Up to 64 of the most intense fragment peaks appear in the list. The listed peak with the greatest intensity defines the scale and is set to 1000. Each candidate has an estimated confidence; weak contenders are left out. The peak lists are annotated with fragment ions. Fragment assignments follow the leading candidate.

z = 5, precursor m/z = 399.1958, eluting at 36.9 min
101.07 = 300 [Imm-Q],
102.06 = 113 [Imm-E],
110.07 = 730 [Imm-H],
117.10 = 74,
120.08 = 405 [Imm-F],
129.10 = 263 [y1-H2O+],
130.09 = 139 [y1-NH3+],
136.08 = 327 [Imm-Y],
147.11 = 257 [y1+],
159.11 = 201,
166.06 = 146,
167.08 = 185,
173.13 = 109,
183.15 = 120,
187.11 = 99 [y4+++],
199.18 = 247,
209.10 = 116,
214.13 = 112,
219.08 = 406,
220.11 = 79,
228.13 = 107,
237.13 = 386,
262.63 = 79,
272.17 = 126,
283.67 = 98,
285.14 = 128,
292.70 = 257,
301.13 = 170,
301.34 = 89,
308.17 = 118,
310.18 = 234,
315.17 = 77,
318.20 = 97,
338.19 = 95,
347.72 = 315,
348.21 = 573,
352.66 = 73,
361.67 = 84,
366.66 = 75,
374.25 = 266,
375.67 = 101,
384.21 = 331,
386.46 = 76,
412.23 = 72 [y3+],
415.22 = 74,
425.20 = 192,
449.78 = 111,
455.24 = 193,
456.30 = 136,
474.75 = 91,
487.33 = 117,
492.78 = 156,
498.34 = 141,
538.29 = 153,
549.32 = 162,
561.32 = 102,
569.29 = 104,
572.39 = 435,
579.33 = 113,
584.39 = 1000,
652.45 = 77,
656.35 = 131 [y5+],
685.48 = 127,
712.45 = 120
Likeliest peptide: TSLHYPESFHHPFHQK
Reliability: fairly high
Molecular formula: C93H126N26O24
Theoretical neutral mass: 1990.9438 Da
Precursor error: -0.6 ppm
Bonds covered: 4 of 15
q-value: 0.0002
Protein match: Trafficking protein particle complex 8 (Trappc8, A0A286YCX6)
Residues: 1314-1329
Probably mixed in: VHFANQSVQPLARK (4+), giving b2+ 237.13, y3+ 374.25, b4+ 455.24, y4+ 487.33, b5+ 569.29, y5+ 584.39, y6+ 712.45

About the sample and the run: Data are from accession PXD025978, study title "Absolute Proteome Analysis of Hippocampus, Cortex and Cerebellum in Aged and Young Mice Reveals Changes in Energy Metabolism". The sample was prepared from Mus musculus. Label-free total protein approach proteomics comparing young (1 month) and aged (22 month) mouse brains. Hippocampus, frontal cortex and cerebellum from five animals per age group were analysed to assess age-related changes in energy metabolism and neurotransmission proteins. The sample: strain: C57BL/10J; extract: SDS lysate, MED FASP LysC and trypsin digest. The sample was digested using trypsin. Instrument and fragmentation method: Q Exactive HF, HCD.